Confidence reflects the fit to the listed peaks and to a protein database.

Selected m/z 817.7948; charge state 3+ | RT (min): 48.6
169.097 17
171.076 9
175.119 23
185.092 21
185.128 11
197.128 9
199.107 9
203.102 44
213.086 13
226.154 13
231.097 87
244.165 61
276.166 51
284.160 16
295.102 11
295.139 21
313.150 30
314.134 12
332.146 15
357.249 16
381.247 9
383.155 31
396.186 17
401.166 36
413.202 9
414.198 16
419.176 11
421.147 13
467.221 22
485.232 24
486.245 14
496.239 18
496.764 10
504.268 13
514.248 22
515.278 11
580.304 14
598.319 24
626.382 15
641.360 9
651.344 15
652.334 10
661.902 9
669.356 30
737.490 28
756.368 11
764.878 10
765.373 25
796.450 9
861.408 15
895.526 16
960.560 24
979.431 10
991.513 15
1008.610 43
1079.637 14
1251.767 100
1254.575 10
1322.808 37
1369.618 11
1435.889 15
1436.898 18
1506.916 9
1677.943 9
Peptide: TETSLPSQTALAPSTTKPALVLPK, probability 0.90
Modifications: none
Formula: C109H187N27O36
Explained intensity: 58%
Protein: Uncharacterized protein (PTTT1_LOCUS33076, A0A8J9T7C7)
Protein positions: 2-25
Protein's organism: Phaeodactylum tricornutum
Assignments: 169.10 int AP, 185.09 int PS, 185.13 int AL, 203.10 a2, 213.09 b2-H2O, 226.15 y2-H2O, 231.10 b2, 244.17 y2, 295.14 int PSQ-H2O, 313.15 int PSQ, 314.13 b3-H2O, 332.15 b3, 357.25 y3, 381.25 int PALV, 401.17 b4-H2O, 414.20 int PSQT, 419.18 b4, 485.23 int PSQTA, 514.25 b5-H2O, 515.28 int PSTTK, 598.32 int PSQTAL, 626.38 y12++, 661.90 y13++, 737.49 y7, 960.56 y19++, 1251.77 y12, 1322.81 y13, 1435.89 y14, 1436.90 y14 13C, 1506.92 y15

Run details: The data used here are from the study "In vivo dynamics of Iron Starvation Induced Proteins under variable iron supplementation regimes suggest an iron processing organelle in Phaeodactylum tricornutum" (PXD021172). The sample material stems from Phaeodactylum tricornutum. Cells grown in Mf medium, then 3 days iron-deficient ± 1 µM Ga(III)-DFCH; sonication with digitonin, acetone precipitation, trypsin digestion, ZipTip desalting; nanoLC C18 50 cm, 2 h gradient, Q Exactive Plus, HCD Top20 DDA. Proteins were cut into peptides with trypsin. Mass spectrometer: Q Exactive Plus.